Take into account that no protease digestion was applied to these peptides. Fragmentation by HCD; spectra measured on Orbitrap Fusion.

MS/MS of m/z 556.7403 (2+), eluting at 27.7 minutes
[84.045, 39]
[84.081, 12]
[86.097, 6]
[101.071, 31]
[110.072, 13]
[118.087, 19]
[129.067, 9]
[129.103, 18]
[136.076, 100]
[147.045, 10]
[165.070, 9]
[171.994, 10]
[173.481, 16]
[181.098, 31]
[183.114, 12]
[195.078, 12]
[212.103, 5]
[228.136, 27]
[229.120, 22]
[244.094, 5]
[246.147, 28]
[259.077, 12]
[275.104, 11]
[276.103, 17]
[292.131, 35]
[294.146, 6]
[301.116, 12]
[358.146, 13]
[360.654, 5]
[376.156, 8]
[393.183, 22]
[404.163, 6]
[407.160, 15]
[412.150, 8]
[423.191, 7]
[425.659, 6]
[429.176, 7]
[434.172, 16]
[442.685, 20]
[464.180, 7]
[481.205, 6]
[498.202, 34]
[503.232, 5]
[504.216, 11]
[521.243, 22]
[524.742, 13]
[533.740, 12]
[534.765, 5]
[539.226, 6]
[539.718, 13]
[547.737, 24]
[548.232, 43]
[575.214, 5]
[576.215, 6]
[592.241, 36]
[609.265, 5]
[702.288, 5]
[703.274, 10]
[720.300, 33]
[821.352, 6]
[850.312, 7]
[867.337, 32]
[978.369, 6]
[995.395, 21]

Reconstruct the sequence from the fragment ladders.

The precursor has m/z 556.7403 and charge 2+, which gives a neutral mass of 1111.466 Da.

y series, C-terminal residue first, counted from water plus a proton (19.018):
y1 118.087: +99.069 = V
y2 246.147: +128.060 = Q
y3 393.183: +147.036 = M(+15.99)
y4 521.243: +128.060 = Q
y(n) 821.352: +300.109 = possibly H + Y, or N + W
Difference between MH+ and the last y ion: 291.12 = possibly Q + Y

The b ions, taken from the N-terminus, build up from a proton (1.007):
b2 292.131: +291.124 = possibly Q + Y
b3 407.160: +115.029 = D
b4 464.180: +57.020 = G
b5 592.241: +128.061 = Q
b6 720.300: +128.059 = Q
b7 867.337: +147.037 = M(+15.99)
b8 995.395: +128.058 = Q
From the last b ion to the whole peptide (MH+, less water): 99.07 = V

Sequence with mass gaps: [gap 291.124]DGQQM(ox)QV.

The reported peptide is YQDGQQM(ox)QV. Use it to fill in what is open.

291.124: YQ, 291.122 by calculation
Whole peptide: calculated 1111.460 Da, measured 1111.466.

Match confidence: 0.99
Annotated peaks: 136.076 is imm Y, 548.232 is parent-NH3^2, 84.045 is imm Q-NH3, 592.241 is b5, 292.131 is b2, 720.300 is b6, 867.337 is b7, 101.071 is imm Q, 246.147 is y2, 228.136 is y2-H2O, 547.737 is parent-H2O^2, 229.120 is y2-NH3, 521.243 is y4, 393.183 is y3, 995.395 is b8, 118.087 is y1, 276.103 is int(QM(ox)), 407.160 is b3, 524.742 is parent-CH4SO^2, 301.116 is int(QDG), 504.216 is y4-NH3, 275.104 is b2-NH3, 703.274 is b6-NH3, 376.156 is y3-NH3, 464.180 is b4, 850.312 is b7-NH3, 429.176 is int(QDGQ), 404.163 is int(QQM(ox)), 821.352 is y7, 978.369 is b8-NH3, 244.094 is int(QD), 503.232 is y4-H2O, 702.288 is b6-H2O, 575.214 is b5-NH3